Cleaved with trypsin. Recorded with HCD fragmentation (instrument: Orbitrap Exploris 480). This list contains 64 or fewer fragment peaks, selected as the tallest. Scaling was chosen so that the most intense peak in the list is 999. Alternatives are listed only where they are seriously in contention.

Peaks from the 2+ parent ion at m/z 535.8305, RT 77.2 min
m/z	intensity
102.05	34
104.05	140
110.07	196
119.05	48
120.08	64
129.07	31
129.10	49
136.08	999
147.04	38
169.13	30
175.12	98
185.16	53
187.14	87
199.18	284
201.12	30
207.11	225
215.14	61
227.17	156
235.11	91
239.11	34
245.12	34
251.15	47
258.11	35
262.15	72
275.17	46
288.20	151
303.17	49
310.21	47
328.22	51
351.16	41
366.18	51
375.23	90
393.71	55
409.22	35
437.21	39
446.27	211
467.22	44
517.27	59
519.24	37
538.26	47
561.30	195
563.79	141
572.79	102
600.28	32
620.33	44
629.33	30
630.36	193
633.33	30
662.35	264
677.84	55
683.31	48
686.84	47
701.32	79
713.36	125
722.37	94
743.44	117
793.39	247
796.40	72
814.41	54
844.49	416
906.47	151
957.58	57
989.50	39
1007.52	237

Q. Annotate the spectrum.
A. 175.12 [y1], 199.18 [a2], 227.17 [b2], 288.20 [y2], 310.21 [b3-H2O], 328.22 [b3], 517.27 [y4], 630.36 [y5], 743.44 [y6], 844.49 [y7], 957.58 [y8]

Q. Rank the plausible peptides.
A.
#1 ILTIINDIR: confident, 99%
Likely also present: YADLHTIMTDAISR [z=3] - 235.11 [b2], 262.15 [y2], 375.23 [y3], 446.27 [y4], 561.30 [y5], 600.28 [b5], 662.35 [y6], 701.32 [b6], 793.39 [y7], 814.41 [b7], 906.47 [y8], 1007.52 [y9]